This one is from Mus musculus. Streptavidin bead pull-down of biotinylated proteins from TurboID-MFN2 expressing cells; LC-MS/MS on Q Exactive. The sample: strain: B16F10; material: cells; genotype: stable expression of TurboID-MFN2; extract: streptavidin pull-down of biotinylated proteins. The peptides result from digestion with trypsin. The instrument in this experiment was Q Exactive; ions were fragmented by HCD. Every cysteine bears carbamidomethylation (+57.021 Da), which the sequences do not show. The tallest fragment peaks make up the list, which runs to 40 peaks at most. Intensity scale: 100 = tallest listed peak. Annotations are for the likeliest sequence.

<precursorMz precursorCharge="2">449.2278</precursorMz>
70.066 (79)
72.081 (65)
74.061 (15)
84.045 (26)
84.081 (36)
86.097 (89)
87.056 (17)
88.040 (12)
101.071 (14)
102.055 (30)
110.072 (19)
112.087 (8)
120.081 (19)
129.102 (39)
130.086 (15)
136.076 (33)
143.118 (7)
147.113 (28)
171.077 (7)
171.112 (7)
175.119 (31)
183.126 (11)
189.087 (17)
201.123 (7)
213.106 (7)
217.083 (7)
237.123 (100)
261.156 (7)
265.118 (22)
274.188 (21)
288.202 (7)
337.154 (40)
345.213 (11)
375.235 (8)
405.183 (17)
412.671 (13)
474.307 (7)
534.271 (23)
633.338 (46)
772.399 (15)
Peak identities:
ion	m/z
y1+ +R	175.12
y2+ +V	274.19
y4+ +ME	534.27
y5+ +V	633.34
b2+ +TY	265.12
a1+	74.06
a2+	237.12
imm(V)	72.08
imm(E-H2O)	84.05
imm(E)	102.06
imm(R-NH3)	112.09
imm(Y)	136.08
Interpretation: TYVMEVR, probability 95%
Modifications: none
Precursor error: -1.7 ppm
Intensity explained: 43%
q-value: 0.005
Peptide ends: one end was not made by the enzyme